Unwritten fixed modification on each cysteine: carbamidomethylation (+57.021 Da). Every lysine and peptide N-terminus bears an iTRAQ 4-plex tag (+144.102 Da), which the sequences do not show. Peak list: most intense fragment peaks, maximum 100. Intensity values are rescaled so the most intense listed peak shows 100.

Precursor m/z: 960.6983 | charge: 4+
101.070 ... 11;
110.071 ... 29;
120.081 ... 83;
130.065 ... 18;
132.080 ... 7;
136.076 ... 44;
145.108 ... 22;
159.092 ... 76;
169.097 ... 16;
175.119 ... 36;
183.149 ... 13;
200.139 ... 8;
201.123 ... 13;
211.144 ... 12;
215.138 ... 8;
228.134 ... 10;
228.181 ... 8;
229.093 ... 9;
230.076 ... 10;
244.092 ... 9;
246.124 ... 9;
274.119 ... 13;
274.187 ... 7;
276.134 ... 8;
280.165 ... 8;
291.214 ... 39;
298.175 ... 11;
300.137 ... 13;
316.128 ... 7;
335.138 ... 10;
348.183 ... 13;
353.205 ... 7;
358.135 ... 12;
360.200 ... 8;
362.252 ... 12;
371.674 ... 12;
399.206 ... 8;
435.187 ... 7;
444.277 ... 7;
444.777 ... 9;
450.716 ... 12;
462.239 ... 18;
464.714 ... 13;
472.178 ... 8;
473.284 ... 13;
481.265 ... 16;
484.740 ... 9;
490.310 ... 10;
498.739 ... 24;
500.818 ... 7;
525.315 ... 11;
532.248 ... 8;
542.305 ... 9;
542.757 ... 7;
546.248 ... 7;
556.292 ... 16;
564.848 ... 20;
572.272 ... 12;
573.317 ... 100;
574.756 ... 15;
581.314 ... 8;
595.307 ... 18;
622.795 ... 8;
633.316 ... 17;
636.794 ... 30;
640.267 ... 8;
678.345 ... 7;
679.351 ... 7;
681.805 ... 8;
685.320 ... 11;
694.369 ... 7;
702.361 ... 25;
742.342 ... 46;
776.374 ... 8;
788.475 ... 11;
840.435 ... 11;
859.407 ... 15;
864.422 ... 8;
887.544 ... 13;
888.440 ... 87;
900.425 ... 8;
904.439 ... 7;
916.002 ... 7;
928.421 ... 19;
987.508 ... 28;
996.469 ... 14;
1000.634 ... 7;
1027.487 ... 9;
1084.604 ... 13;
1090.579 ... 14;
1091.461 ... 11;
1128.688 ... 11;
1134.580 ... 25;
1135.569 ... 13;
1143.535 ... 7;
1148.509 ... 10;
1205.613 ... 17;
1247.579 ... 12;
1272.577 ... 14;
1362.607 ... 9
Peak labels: Imm-Q (101.07), Imm-H (110.07), Imm-F (120.08), Imm-Y (136.08), whole tag (145.11), Imm-W (159.09), internal-PA (169.10), y(1) (175.12), internal-IN-CO (200.14), internal-IN (228.13), internal-NN (229.09), internal-DN (230.08), internal-NE (244.09), y(2) (274.19), internal-FQ (276.13), internal-PAM (300.14), internal-WE (316.13), b(2) (353.21), internal-NNE (358.14), b(6) 2+ (371.67), internal-PAMV (399.21), internal-YGVD (435.19), b(7) 2+ (464.71), internal-NNEN (472.18), b(3) (481.27), b(8) 2+ (546.25), y(5)-NH3 (556.29), y(5) (573.32), b(9) 2+ (574.76), b(5) (595.31), b(6)-CH4SO (678.35), b(11) 2+ (681.81), y(6) (702.36), b(6) (742.34), b(7)-CH4SO (864.42), y(7) (888.44), a(7) (900.43), b(7) (928.42), y(8) (987.51), b(8)-CH4SO (1027.49), y(9) (1134.58), b(9) (1148.51), y(10) (1205.61), b(10) (1247.58), b(11) (1362.61)
Possible identities:
1) HAQGGM(+15.99)WYGVDINNENIADNFQAFVWEPAMVR (99%)
Modifications: oxidation on M6
Calculated mass: 3838.7742 Da
Precursor mass error: -2.6 ppm
Matched intensity: 59%
Observed mass: 3838.764 Da
Order not shown by the fragments: H1-A2, I12-Q22, P28-M30

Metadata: The specimen is from Mus musculus. The sample: material: sperm; itraq mix: Cmtm4 knockout and wild type. Proteins were cut into peptides with trypsin. The experiment used Q Exactive as its mass spectrometer.